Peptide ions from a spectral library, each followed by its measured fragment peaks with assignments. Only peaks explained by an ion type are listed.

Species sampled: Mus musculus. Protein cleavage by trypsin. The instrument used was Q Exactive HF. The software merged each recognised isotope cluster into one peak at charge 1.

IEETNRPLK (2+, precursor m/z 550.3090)
147.113 [4] y1
215.139 [31] a2
216.098 [1] internal TN
243.134 [24] b2
484.763 [6] y8-18(2+)
513.353 [3] y4
627.392 [3] y5
728.442 [10] y6
743.371 [2] b6
839.473 [6] y7-18
857.485 [77] y7
986.526 [56] y8
1099.614 [100] parent
Reliability: confident, 99%

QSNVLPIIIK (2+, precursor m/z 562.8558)
147.113 [20] y1
183.149 [6] internal LP-28
186.124 [7] internal NV-28
188.103 [3] a2
198.088 [3] b2-18
199.071 [16] b2-17
202.082 [2] internal SN
211.144 [17] internal LP
214.118 [3] internal NV
216.098 [7] b2
260.197 [29] y2
313.114 [39] b3-17
324.227 [37] internal LPI
373.281 [19] y3
411.197 [3] b4-18
412.182 [27] b4-17
437.312 [13] internal LPII
524.282 [14] b5-18
583.419 [100] y5
696.502 [67] y6
734.420 [16] b7-18
795.565 [6] y7
847.505 [14] b8-18
909.613 [5] y8
996.647 [4] y9
Reliability: confident, 99%